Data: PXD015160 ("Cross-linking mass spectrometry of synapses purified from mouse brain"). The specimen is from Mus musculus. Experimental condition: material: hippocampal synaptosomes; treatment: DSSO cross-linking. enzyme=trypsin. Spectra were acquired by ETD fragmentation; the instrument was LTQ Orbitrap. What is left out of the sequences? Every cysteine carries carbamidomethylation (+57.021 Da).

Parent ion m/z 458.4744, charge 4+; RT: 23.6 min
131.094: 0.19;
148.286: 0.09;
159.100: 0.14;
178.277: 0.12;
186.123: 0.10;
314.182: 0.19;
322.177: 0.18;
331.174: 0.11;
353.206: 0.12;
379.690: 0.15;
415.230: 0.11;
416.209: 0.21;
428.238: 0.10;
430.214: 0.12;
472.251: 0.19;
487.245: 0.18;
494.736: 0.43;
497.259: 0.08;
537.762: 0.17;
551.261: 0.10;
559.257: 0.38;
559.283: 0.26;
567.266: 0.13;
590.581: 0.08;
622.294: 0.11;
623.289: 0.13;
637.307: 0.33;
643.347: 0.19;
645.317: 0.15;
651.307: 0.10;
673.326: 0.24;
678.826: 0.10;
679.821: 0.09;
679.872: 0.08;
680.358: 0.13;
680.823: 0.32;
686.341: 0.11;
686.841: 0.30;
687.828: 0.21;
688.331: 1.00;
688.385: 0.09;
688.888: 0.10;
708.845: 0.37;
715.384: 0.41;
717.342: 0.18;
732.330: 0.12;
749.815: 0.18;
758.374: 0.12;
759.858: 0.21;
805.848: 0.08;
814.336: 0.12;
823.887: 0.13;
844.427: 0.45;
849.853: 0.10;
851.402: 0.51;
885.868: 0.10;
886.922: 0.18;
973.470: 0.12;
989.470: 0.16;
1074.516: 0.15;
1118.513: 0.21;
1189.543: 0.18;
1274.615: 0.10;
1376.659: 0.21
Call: APQTGSREETDRAGPMK - confident
Calculated mass: 1829.8690 Da
Mass error: -0.3 ppm
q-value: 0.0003
Protein: Wolframin (Wfs1, P56695)
Location: 66-82
Taxon: Mus musculus
Measured neutral mass: 1829.868 Da
Interpreted peaks: 1376.66: y12 | 131.09: z1 | 416.21: z4 | 487.25: z5 | 643.35: z6 | 322.18: z6 2+ | 758.37: z7 | 379.69: z7 2+ | 430.21: z8 2+ | 494.74: z9 2+ | 559.26: z10 2+ | 637.31: z11 2+ | 680.82: z12 2+ | 759.86: z14 2+ | 823.89: z15 2+ | 186.12: c2 | 314.18: c3 | 415.23: c4 | 472.25: c5 | 559.28: c6 | 715.38: c7 | 844.43: c8 | 973.47: c9 | 1074.52: c10 | 537.76: c10 2+ | 1189.54: c11 | 673.33: c12 2+ | 708.85: c13 2+ | 851.40: c16 2+ | 989.47: z9+H | 1118.51: z10+H | 1274.62: z11+H